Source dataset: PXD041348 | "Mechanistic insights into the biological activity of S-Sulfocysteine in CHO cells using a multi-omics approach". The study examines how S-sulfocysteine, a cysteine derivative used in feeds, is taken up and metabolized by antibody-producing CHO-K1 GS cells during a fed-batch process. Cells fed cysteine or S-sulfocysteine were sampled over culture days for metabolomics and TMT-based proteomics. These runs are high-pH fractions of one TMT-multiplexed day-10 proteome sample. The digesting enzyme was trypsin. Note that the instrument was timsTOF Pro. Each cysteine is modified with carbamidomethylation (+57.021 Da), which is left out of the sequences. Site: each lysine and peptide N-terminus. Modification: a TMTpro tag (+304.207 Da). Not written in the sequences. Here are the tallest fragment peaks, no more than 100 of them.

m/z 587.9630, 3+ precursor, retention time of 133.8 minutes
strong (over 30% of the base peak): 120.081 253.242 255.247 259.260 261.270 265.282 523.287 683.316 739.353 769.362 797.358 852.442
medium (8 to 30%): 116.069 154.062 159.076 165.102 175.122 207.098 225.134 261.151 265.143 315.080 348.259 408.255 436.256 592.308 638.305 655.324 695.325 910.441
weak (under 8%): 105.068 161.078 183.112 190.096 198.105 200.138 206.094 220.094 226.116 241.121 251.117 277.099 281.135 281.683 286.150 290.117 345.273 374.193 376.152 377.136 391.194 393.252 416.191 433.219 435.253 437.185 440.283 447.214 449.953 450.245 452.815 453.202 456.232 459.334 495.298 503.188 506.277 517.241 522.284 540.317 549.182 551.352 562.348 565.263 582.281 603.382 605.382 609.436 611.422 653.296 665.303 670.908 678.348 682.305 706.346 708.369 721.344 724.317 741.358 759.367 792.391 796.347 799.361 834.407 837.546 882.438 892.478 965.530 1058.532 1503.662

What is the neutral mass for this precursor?
1760.867 Da = 3 × (m/z − 1.00728).

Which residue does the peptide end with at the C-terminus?
The residue is arginine (R).

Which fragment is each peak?
y1: 175.122
y3: 450.245
y5: 638.305
y6: 739.353
y7: 852.442
y8: 965.530
b1: 436.256
b2: 523.287
b3: 683.316
b4: 797.358
b5: 910.441
y2-NH3: 286.150
y3-NH3: 433.219
y6-H2O: 721.344
b3-H2O: 665.303
a1: 408.255
a2: 495.298
a3: 655.324
a4: 769.362
precursor-NH3³⁺: 582.281
int TGM: 290.117
int TGMF: 437.185
imm(F): 120.081

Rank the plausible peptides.
MSCNLITGMFQR (confidence 0.99)